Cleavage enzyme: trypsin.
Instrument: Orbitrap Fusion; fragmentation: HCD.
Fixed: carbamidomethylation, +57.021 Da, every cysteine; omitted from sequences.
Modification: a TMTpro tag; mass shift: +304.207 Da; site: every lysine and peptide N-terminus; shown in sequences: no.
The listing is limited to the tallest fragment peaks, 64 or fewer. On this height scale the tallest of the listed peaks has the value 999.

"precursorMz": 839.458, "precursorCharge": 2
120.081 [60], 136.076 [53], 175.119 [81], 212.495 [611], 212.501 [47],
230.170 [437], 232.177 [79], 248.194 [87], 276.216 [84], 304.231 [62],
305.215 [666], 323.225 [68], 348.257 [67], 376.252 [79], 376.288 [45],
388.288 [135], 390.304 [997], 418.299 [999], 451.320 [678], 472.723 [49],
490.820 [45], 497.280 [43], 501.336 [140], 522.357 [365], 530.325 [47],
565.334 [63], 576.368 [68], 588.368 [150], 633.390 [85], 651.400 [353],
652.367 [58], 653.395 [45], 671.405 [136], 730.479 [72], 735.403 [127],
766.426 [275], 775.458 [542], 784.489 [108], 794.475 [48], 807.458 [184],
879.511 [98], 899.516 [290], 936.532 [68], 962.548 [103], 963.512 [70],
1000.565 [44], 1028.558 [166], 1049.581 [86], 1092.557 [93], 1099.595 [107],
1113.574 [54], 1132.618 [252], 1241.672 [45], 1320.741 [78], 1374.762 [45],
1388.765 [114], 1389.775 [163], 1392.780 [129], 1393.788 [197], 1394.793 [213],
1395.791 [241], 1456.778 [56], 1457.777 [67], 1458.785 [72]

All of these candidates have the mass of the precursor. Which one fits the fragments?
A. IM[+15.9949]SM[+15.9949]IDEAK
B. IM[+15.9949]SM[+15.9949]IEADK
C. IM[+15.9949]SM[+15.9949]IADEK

Answer: A
Matching the b and y ions to the spectrum gives 9 for A, 7 for B and 7 for C.

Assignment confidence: very strong, 99%
Interpreted peaks:
intact tag	305.22
a1	390.30
b1	418.30
y1	451.32
b2-CH4SO	501.34
y2	522.36
b2	565.33
b3-CH4SO	588.37
y3-H2O	633.39
y3	651.40
b3	652.37
b4-CH4SO	735.40
y4	766.43
prec-CH4SO 2+	807.46
y5	879.51
y6-CH4SO	962.55
b6-CH4SO	963.51
y7-CH4SO	1049.58
b7-CH4SO	1092.56
y7	1113.57